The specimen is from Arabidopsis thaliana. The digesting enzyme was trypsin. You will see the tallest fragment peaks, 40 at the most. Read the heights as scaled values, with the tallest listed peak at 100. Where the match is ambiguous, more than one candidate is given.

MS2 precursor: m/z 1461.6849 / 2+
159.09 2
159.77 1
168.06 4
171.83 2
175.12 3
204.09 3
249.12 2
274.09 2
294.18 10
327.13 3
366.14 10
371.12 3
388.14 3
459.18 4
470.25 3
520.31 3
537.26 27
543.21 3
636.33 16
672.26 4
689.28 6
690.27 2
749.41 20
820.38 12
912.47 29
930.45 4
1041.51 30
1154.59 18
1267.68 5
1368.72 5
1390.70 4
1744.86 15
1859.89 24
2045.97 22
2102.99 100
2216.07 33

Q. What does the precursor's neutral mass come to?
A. (m/z − 1.00728) × 2 = 2921.355 Da.

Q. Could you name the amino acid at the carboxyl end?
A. K (lysine).

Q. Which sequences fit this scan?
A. ATNGDTFLGGEDFDNTLLEYLVNEFK
Probability correct: 99%

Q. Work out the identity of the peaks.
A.
int TF 249.12
y2 294.18
b4-NH3 327.13
int TNGD 388.14
b5 459.18
y4 537.26
b6-NH3 543.21
y5 636.33
b7-H2O 689.28
b7-NH3 690.27
y6 749.41
b8 820.38
y7 912.47
y15 2+ 930.45
y8 1041.51
y9 1154.59
y10 1267.68
y11 1368.72
y14 1744.86
y15 1859.89
y17 2045.97
y18 2102.99
y19 2216.07